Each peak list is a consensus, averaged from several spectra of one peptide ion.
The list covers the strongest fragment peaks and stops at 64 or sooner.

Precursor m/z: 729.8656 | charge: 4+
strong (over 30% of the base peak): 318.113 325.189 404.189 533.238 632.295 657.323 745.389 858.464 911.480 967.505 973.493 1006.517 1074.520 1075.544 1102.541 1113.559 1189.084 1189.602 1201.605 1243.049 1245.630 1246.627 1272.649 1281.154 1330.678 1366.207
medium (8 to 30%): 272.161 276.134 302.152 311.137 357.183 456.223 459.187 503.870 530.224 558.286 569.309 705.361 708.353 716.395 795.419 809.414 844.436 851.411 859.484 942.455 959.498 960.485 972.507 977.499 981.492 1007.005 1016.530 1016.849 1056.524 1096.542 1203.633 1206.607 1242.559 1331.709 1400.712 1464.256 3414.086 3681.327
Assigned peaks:
404.189 → y3 +NDR
533.238 → y4 +E
632.295 → y5 +V
745.389 → y6 +I
858.464 → y7 +L
973.493 → y8 +D
1102.541 → y9 +E
1201.605 → y10 +V
1272.649 → y11 +A
1400.712 → y12 +Q
657.323 → b6
981.492 → b9 +PNL
959.498 → y16-H2O 2+
1016.530 → y17-NH3 2+
851.411 → b8-NH3
325.189 → PNL internal
357.183 → LEN internal
Match: TALENQPNLM[Oxidation]IFQQAVEDLIVENDR [0.99]
PTMs: oxidation on M10; Molecular formula: C125H202N34O44S; Theoretical neutral mass: 2915.4335 Da; Intensity explained: 35%; Protein match: tRNA uridine 5-carboxymethylaminomethyl modification enzyme MnmG (mnmG, P0A6U3); Order not fixed by the main ion series: T1-Q6, P7-L9, M10-Q13, N23-R25

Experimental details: Derived from Escherichia coli. Fragmentation | HCD.